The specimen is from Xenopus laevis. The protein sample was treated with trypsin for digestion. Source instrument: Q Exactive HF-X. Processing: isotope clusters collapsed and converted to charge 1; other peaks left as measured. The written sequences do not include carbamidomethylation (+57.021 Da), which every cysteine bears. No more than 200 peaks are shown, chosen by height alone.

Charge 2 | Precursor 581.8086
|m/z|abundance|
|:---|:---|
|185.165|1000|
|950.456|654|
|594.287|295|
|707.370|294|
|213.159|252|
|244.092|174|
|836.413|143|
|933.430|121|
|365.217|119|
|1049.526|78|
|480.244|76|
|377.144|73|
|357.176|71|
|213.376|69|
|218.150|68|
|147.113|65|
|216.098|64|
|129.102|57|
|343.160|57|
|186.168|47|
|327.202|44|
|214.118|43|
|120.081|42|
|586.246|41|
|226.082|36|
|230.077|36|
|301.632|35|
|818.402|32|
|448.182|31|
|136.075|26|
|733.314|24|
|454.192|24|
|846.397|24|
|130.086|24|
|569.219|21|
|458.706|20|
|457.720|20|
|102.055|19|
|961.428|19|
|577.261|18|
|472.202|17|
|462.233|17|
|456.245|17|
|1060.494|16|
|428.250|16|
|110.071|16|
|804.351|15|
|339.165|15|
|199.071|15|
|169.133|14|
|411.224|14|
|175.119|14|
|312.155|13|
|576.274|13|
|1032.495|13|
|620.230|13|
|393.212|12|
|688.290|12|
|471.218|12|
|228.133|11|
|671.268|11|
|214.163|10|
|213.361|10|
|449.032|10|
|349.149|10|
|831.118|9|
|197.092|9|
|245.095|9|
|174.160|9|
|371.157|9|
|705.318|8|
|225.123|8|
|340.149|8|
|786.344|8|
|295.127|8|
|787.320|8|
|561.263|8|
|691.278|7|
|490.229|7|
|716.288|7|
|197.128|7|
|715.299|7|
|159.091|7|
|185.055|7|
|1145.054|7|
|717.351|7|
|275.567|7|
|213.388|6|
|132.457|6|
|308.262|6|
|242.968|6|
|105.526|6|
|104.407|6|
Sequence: LVNEINDFAK, probability 99%
Elemental formula: C52H83N13O17
Calculated mass: 1161.6030 Da
Measured neutral mass: 1161.603 Da
Order taken from the database: none
Peaks accounted for: [(102.055, "E immonium"), (120.081, "F immonium"), (129.102, "y1-H2O"), (130.086, "y1-NH3"), (147.113, "y1"), (185.165, "a2"), (186.168, "a2 M+1"), (213.159, "b2"), (214.118, "internal-VN"), (216.098, "internal-NE-CO"), (218.150, "y2"), (226.082, "internal-NE-H2O"), (228.133, "internal-IN"), (230.077, "internal-ND"), (244.092, "internal-NE"), (245.095, "internal-NE M+1"), (327.202, "b3"), (339.165, "internal-NEI-H2O"), (343.160, "internal-VNE"), (357.176, "internal-NEI"), (365.217, "y3"), (377.144, "internal-NDF"), (428.250, "a4"), (448.182, "internal-NDFA"), (456.245, "b4"), (462.233, "y4-H2O"), (471.218, "internal-NEIN"), (472.202, "internal-EIND"), (480.244, "y4"), (490.229, "internal-INDF"), (576.274, "y5-H2O"), (577.261, "y5-NH3"), (594.287, "y5"), (707.370, "y6"), (818.402, "y7-H2O"), (836.413, "y7"), (933.430, "y8-NH3"), (950.456, "y8"), (1032.495, "y9-NH3"), (1049.526, "y9")]